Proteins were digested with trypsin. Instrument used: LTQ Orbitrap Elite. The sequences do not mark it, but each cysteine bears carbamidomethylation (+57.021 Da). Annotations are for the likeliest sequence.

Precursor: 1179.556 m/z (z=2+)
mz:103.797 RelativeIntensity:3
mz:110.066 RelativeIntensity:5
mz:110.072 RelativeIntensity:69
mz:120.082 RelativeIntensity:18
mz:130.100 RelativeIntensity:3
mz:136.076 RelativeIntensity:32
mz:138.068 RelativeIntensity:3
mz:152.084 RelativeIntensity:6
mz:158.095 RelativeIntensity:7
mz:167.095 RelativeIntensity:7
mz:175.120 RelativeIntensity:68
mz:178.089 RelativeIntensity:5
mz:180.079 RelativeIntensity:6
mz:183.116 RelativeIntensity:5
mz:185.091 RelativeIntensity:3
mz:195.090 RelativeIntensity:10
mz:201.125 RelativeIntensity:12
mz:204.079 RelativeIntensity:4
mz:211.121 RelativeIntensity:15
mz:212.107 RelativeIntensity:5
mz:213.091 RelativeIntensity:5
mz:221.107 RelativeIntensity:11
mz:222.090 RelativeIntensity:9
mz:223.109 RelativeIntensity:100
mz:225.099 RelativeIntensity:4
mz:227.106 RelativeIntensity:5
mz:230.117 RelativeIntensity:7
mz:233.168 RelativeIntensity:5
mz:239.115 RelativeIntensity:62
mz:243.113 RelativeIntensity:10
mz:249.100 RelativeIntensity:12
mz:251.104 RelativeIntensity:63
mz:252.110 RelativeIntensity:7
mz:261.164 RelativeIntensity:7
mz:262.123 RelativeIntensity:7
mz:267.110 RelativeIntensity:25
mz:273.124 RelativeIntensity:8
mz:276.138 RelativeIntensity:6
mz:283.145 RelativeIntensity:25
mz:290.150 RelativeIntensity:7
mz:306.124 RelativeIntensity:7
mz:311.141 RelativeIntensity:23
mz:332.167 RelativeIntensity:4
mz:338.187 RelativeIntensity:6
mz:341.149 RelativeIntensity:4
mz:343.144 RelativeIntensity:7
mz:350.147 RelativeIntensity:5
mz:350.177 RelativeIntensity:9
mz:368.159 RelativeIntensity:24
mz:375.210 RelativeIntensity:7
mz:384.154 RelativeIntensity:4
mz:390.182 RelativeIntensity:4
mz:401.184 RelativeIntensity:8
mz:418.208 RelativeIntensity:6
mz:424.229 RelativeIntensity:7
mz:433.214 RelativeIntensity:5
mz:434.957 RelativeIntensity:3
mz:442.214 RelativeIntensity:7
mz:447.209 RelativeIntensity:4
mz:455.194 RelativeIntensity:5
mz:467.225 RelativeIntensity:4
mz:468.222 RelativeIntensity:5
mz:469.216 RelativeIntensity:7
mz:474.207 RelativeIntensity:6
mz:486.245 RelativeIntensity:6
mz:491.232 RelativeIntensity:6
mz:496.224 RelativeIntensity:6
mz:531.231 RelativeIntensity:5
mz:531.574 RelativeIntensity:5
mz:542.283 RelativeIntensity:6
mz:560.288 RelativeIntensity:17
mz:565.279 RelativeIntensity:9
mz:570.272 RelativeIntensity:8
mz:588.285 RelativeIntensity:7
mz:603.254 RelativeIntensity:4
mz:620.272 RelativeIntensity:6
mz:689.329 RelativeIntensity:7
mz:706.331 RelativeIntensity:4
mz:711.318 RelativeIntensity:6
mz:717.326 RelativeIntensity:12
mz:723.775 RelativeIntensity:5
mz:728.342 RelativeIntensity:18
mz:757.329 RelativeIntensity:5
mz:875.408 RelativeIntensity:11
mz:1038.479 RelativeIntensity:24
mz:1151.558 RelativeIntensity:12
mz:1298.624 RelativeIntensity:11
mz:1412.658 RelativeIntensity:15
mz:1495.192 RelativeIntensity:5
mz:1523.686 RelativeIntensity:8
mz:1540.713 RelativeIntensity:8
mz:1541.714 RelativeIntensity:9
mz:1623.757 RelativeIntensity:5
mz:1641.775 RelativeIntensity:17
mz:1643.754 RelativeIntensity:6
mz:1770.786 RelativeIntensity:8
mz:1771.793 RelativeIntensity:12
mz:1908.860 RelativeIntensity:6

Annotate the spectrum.
175.120 y1 +R | 290.150 y2 +D | 418.208 y3 +Q | 565.279 y4 +F | 728.342 y5 +Y | 875.408 y6 +F | 1038.479 y7 +Y | 1151.558 y8 +I | 1298.624 y9 +F | 1412.658 y10 +N | 1540.713 y11 +Q | 1641.775 y12 +T | 1770.786 y13 +E | 251.104 b2 +SY | 350.177 b3 +V | 588.285 b5 +TH | 717.326 b6 +E | 158.095 y1-NH3 | 273.124 y2-NH3 | 401.184 y3-NH3 | 711.318 y5-NH3 | 1523.686 y11-NH3 | 1623.757 y12-H2O | 332.167 b3-H2O | 433.214 b4-H2O | 570.272 b5-H2O | 223.109 a2 | 560.288 a5 | 689.329 a6 | 201.125 internal VT | 211.121 internal TH-CO | 230.117 internal TQ | 239.115 internal TH | 249.100 internal HE-H2O | 267.110 internal HE | 276.138 internal FQ | 283.145 internal YF-CO | 311.141 internal YF | 338.187 internal VTH | 350.147 internal THE-H2O | 368.159 internal THE | 390.182 internal QNF | 424.229 internal FIY | 467.225 internal VTHE | 474.207 internal YFY | 110.072 imm(H) | 120.082 imm(F) | 136.076 imm(Y) | 1541.714 y11 M+1 | 1771.793 y13 M+1

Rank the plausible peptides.
SYVTHETQNFIYFYFQDR
Match probability: 99%

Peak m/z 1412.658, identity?
The peak at m/z 1412.658 belongs to y10, i.e. the last 10 residues (NFIYFYFQDR), charge 1+.

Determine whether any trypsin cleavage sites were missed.
None present.

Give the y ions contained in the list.
y1, y2, y3, y4, y5, y6, y7, y8, y9, y10, y11, y12 and y13.

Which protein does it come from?
Dynein light chain (CSKR_102061, A0A8T1MYM0, Clonorchis sinensis), residues 158 to 175; it is shared, with other genes numbering 1.